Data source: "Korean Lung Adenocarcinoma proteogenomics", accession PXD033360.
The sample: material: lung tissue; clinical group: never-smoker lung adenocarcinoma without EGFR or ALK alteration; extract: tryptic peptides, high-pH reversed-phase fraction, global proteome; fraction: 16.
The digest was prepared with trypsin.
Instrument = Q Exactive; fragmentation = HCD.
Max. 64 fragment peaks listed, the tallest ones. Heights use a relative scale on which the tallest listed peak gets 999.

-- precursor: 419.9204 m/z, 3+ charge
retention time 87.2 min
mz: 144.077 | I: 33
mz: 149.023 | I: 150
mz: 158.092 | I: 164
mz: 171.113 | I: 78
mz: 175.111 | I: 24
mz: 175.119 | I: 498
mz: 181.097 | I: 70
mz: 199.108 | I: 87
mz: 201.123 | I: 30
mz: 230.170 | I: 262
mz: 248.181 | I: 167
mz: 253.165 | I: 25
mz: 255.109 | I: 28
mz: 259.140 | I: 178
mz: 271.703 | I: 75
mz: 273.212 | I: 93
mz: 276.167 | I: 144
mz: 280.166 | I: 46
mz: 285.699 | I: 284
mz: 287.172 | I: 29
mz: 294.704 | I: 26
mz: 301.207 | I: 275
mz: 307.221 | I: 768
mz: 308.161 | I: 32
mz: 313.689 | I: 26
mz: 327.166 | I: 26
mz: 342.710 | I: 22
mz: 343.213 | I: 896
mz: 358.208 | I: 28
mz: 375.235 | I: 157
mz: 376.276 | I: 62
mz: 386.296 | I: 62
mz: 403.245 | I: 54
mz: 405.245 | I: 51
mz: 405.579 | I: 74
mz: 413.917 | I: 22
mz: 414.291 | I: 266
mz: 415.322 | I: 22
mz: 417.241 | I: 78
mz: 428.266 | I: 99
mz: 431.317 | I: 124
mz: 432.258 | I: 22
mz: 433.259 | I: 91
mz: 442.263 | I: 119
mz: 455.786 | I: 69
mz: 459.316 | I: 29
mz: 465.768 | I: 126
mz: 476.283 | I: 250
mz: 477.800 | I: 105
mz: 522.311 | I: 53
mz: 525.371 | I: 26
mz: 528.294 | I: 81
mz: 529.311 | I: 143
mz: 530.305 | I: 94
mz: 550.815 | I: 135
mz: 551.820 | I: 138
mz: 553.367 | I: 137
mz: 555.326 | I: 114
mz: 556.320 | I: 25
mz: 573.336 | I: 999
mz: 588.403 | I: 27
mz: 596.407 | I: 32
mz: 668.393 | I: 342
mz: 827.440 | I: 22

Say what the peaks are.
573.336	y5
343.213	b4^2
175.119	y1
668.393	b4-17
285.699	b3^2
301.207	b1
414.291	b2
230.170	cleaved tag
476.283	y4
259.140	y2-17
158.092	y1-17
375.235	y3
276.167	y2
553.367	b3-17
442.263	b6^2
555.326	y5-18
273.212	a1
433.259	b6-18^2
199.108	internal PT
171.113	internal PT-28
181.097	internal PT-18
386.296	a2
201.123	internal TV
287.172	y5^2
358.208	y3-17
827.440	y7-17
413.917	precursor-18^3

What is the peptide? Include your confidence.
[+229.1629]-ALRDPTVTR
Probability: 99%